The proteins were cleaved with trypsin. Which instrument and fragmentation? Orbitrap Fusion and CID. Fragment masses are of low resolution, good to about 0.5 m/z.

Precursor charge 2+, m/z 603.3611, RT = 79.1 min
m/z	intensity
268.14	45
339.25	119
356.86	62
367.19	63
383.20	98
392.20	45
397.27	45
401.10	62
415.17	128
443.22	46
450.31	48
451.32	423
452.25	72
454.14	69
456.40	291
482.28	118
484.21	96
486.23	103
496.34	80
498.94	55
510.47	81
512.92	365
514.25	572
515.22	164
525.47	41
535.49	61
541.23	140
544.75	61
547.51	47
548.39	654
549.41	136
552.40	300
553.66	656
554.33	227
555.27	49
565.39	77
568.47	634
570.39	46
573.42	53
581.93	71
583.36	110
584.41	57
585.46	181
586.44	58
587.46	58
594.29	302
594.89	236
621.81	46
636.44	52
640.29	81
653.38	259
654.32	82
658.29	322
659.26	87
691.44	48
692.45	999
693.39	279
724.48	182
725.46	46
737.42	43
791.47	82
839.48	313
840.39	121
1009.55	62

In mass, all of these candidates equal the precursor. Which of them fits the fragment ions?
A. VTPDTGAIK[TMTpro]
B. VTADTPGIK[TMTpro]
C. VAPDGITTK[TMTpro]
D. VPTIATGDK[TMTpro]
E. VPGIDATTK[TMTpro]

Best fit: E

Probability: 0.99
Fragment ions: y8^2+ = 553.66, y1 = 451.32, y5 = 839.48, precursor-H2O^2+ = 594.29, y2 = 552.40, y3 = 653.38, y4 = 724.48, y5 M+1 = 840.39, a4 = 339.25, b5 = 482.28, y7-H2O^2+ = 496.34, y1 M+1 = 452.25, b4 = 367.19, y7 = 1009.55, y4 M+1 = 725.46, b8-H2O = 737.42